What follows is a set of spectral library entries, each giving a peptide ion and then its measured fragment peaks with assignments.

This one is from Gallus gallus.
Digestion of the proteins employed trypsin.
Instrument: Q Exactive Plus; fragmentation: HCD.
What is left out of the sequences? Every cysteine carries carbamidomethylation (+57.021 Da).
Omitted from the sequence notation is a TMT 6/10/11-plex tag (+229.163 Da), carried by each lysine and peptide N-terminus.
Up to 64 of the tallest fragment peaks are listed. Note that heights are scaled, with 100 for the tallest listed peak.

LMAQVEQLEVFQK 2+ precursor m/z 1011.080
* [230.170, 100] = cleaved tag
* [673.389, 51] = b4
* [343.254, 44] = b1
* [376.275, 44] = y1
* [474.294, 41] = b2
* [651.398, 33] = y3
* [315.260, 32] = a1
* [1865.014, 29]
* [750.465, 27] = y4
* [1029.554, 26] = b7
* [901.508, 24] = b6
* [1002.555, 21] = precursor-NH3++
* [545.330, 20] = b3
* [772.450, 20] = b5
* [993.604, 20] = y6 isotope
* [1906.135, 18]
* [1883.609, 18]
* [830.350, 17]
* [611.344, 17]
* [1120.628, 17]
* [411.037, 17]
* [992.598, 16] = y6
* [112.399, 15]
* [234.467, 15]
* [417.100, 15]
* [596.686, 15]
* [124.375, 14]
* [154.126, 14]
* [189.542, 14]
* [504.327, 14] = y2
* [189.659, 12]
* [112.344, 12]
Conf.: 0.99

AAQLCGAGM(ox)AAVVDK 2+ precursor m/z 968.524
* [937.023, 100] = precursor-CH4SO++ isotope
* [936.522, 66] = precursor-CH4SO++
* [376.275, 41] = y1
* [230.170, 30] = cleaved tag
* [500.301, 27] = b3
* [372.243, 12] = b2
* [590.369, 12] = y3
* [1259.639, 11]
* [301.206, 11] = b1
* [901.467, 11] = b7
* [491.301, 9] = y2
* [613.385, 8] = b4
* [773.417, 8] = b5
* [1714.880, 7]
* [273.211, 7] = a1
* [1715.852, 7]
* [138.054, 7]
* [1041.513, 6]
* [760.472, 6] = y5
* [936.842, 6]
* [928.012, 5]
* [1791.713, 5]
* [689.429, 5] = y4
* [104.114, 5]
* [971.564, 5] = y8-CH4SO
* [1183.587, 5]
* [1247.606, 5] = b11
* [830.427, 5] = b6
* [168.065, 5]
* [1491.008, 4]
* [1282.663, 4]
* [218.194, 4]
* [745.430, 4]
* [942.983, 4]
* [726.586, 3]
* [343.691, 3]
Conf.: 0.99

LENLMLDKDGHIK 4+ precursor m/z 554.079
* [376.275, 100] = y1
* [586.338, 98] = b3
* [489.359, 82] = y2
* [110.071, 74] = imm. H
* [699.422, 71] = b4
* [230.170, 68] = cleaved tag
* [692.420, 57] = y8++
* [104.053, 41] = imm. M
* [765.932, 40] = b9++
* [635.878, 39] = y7++
* [472.296, 37] = b2
* [794.442, 33] = b10++
* [578.365, 31] = y6++
* [830.461, 23] = b5
* [757.940, 23] = y9++
* [195.087, 20] = internal GH
* [671.427, 19] = a4
* [342.223, 16] = y4++
* [313.712, 16] = y3++
* [343.254, 15] = b1
* [473.289, 14] = internal DK
* [683.435, 14] = y4
* [701.403, 13] = internal LDKD
* [1058.571, 11] = b7
* [167.093, 10] = internal GH-CO
* [588.320, 10] = internal DKD
* [533.027, 10]
* [686.394, 8]
* [626.423, 8] = y3
* [566.320, 8]
* [832.454, 8]
* [558.343, 7] = a3
* [385.913, 7] = y6+++
* [670.395, 7]
* [949.610, 7]
* [757.429, 6]
* [178.061, 6]
* [867.488, 6]
* [686.062, 6]
* [948.605, 6]
* [315.259, 6] = a1
* [434.248, 5]
* [708.418, 5] = b8++
* [950.596, 5]
* [461.951, 5] = y8+++
* [575.333, 5]
* [1226.711, 5]
* [248.180, 5]
* [895.489, 5]
* [223.156, 5]
* [785.930, 5] = b10-NH3++
* [549.825, 5] = precursor-NH3++++
* [783.487, 5]
* [176.160, 5]
* [639.854, 5]
* [530.315, 5] = internal KDG
* [301.207, 5]
* [414.290, 5]
* [754.405, 4]
* [798.466, 4] = y5
* [324.706, 4]
* [375.276, 4]
* [585.338, 4]
* [550.077, 4] = precursor-NH3++++ isotope
Conf.: 0.99